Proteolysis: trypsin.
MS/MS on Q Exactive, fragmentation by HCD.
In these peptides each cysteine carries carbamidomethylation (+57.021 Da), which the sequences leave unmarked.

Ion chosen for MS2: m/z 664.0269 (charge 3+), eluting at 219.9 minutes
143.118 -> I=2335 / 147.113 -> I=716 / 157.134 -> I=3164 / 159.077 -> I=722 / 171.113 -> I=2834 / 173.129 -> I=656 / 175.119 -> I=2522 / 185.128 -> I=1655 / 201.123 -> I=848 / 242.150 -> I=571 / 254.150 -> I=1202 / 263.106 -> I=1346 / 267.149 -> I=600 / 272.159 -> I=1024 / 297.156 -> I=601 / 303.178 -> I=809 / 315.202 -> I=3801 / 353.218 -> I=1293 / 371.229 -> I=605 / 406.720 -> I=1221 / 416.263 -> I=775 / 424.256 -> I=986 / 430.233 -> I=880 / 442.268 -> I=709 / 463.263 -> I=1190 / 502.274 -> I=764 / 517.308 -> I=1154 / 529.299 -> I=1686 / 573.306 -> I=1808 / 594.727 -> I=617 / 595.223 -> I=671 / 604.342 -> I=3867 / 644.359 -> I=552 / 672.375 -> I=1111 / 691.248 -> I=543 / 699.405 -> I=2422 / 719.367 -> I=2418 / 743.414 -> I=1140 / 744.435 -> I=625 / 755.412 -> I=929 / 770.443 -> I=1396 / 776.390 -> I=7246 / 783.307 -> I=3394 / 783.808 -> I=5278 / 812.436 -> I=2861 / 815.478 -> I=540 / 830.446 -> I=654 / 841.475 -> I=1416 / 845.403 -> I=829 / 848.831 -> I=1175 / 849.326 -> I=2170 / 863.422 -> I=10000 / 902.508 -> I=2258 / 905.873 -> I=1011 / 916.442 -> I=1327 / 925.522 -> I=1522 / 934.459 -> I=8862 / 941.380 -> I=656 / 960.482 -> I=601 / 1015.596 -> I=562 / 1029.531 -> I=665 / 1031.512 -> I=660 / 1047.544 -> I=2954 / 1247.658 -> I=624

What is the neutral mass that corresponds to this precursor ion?
1989.059 Da = 3 × (m/z − 1.00728).

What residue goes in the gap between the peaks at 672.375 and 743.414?
The residue mass of alanine (A) is 71.037, which matches the gap of 71.039.

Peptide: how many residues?
It contains 20 residues.

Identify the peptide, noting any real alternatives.
VAMSLAVASLLASGDSTLQR, probability 99%

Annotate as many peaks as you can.
y8 at 863.42; y9 at 934.46; y7 at 776.39; y5 at 604.34; int LA-28 at 157.13; y10 at 1047.54; b9-18 at 812.44; b2 at 171.11; y1 at 175.12; y6 at 719.37; a2 at 143.12; b6 at 573.31; int LA at 185.13; b10-18 at 925.52; y9-18 at 916.44; int SLA-18 at 254.15; y4 at 517.31; b8 at 743.41; b7 at 672.38; int SLA at 272.16; int STLQ at 430.23; int SL at 201.12; y8-18 at 845.40; y2 at 303.18; y3 at 416.26; b5 at 502.27; int AS at 159.08; y10-18 at 1029.53; int SL-28 at 173.13; b9 at 830.45; y12 at 1247.66; int SLAV at 371.23; int LQ at 242.15

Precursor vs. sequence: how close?
Calculation gives m/z 664.0261, hence an error of +1.2 ppm.

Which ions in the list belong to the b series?
b2, b5, b6, b7, b8 and b9.

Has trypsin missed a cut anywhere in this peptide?
No, none.

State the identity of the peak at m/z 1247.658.
The peak at m/z 1247.658 belongs to y12, i.e. the last 12 residues (SLLASGDSTLQR), charge 1+.